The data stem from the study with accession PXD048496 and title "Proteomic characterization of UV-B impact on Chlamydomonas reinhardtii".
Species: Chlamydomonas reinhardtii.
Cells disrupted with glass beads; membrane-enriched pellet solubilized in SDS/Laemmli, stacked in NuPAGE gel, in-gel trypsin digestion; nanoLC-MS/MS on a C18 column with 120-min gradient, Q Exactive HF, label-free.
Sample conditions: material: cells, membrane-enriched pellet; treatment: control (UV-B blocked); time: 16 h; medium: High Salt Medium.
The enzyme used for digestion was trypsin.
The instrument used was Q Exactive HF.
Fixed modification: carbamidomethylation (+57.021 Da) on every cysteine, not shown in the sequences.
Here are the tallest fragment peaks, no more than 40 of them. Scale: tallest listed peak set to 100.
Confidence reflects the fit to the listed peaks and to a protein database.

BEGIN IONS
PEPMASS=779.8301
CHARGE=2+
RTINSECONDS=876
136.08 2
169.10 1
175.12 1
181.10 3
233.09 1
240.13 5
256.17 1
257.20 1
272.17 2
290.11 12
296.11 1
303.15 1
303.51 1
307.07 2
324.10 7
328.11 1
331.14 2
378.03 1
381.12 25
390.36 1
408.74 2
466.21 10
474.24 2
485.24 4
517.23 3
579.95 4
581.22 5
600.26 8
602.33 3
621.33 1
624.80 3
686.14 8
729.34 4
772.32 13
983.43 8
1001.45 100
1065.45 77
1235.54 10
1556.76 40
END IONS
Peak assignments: 136.08: imm(Y); 296.11: a2; 324.10: b2; 331.14: int CGI; 381.12: b3; 466.21: y4; 485.24: int PSSNV; 517.23: y5-CH4SO; 581.22: y5; 600.26: int PSSNVD; 1001.45: y10-CH4SO; 1065.45: y10; 1235.54: y12
Proposed peptide: YCGIPSSNVDGDM[+15.9949]K
Match confidence: fairly high, 90%
Modified residues: oxidation on M13; Theoretical neutral mass: 1557.6439 Da; Matched intensity: 67%; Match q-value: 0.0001; Source protein: Uncharacterized protein (CHLRE_09g406600v5, A8J7S1); Organism: Chlamydomonas reinhardtii; Precursor neutral mass: 1557.646 Da